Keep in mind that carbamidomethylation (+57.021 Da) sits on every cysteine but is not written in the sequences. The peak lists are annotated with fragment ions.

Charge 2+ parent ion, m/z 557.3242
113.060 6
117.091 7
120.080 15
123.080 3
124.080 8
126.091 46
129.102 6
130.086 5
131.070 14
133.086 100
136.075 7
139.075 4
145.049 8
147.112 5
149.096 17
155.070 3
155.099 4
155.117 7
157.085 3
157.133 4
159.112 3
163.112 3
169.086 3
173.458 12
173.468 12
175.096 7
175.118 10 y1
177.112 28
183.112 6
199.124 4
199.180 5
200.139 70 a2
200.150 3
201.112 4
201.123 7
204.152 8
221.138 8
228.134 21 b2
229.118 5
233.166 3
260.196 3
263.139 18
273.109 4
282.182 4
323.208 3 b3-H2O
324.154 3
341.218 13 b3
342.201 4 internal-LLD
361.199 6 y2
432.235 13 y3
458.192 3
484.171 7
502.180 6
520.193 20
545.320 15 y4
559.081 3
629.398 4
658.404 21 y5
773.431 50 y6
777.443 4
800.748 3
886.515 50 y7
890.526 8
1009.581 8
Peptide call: NLLDLLAWR (near certain, 99%)
Formula: C52H84N14O13; Theoretical neutral mass: 1112.6342 Da; Mass error: -0.3 ppm; Share of listed intensity explained: 36%; Precursor neutral mass: 1112.634 Da

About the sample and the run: Proteolysis: trypsin. Mass spectrometer: Orbitrap Fusion. Fragmentation method: HCD.